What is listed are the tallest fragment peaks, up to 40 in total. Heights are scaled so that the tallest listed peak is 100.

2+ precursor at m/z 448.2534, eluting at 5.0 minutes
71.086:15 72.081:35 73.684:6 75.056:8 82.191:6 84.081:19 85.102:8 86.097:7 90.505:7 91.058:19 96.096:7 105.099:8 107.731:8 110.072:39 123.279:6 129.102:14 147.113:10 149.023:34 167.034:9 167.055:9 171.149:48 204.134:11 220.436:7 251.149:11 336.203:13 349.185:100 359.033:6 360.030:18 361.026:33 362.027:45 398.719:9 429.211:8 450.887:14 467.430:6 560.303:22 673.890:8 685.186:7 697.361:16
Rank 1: VVHIENGK - 99%
Calculated monoisotopic mass: 894.4923 Da
Intensity explained: 55%
Backbone bonds with an ion: 5 of 7
Protein: EthD domain-containing protein (ASPBRDRAFT_164061, A0A1L9U3Z6)
Protein positions: 135-142
Fragment assignments: y(6) 2+ at 349.185 | a(2) at 171.149 | Imm-H at 110.072 | Imm-V at 72.081 | y(5) at 560.303 | Imm-K-NH3 at 84.081 | y(6) at 697.361 | y(1)-H2O at 129.102 | b(3) at 336.203 | HI internal at 251.149 | y(2) at 204.134 | y(1) at 147.113 | y(7) 2+ at 398.719 | y(4)-H2O at 429.211 | Imm-L/I at 86.097

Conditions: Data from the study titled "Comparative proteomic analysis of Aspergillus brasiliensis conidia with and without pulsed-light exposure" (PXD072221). The biological material was derived from Aspergillus brasiliensis CBS 101740. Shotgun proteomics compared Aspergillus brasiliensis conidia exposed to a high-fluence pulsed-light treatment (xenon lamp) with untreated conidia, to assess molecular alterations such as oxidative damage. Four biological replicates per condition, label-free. Proteins briefly migrated in SDS-PAGE, excised as a single band, cysteines alkylated, trypsin digested; label-free LC-MS/MS on a Q Exactive HF. Sample details: strain: CBS 101740; material: conidia; treatment: pulsed light; dose: 1.24 J/cm2. Digestion: trypsin. Measured on Q Exactive HF.